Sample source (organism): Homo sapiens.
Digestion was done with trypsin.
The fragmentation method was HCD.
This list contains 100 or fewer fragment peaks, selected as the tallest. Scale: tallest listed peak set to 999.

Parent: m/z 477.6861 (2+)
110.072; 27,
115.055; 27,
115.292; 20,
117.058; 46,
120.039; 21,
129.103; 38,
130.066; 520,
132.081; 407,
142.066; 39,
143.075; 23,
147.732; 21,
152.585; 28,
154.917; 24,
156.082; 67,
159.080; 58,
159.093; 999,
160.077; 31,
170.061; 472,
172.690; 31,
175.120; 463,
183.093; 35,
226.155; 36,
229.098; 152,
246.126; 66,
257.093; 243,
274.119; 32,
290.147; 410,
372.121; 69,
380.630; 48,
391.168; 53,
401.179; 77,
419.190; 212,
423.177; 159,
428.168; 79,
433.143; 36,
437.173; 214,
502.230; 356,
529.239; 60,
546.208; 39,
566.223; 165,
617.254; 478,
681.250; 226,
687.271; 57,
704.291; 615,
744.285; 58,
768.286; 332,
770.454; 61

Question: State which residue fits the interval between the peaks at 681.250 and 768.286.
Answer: The gap is 87.036, which matches serine (S), residue mass 87.032.

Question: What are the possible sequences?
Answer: WSDM(ox)EDR (prob. 0.99)

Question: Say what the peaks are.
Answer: y1+ at 175.120, y2+ at 290.147, y3+ at 419.190, y4+ at 566.223, y5+ at 681.250, y6+ at 768.286, b2+ at 274.119, y3-H2O+ at 401.179, y4-CH4SO+ at 502.230, y5-CH4SO+ at 617.254, y6-CH4SO+ at 704.291, a2+ at 246.126, immonium W at 159.093

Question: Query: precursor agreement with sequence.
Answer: +2.9 ppm, based on a calculated m/z of 477.6847.

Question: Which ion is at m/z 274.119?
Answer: What appears at m/z 274.119 is b2+, namely the first 2 residues (WS), charge 1+.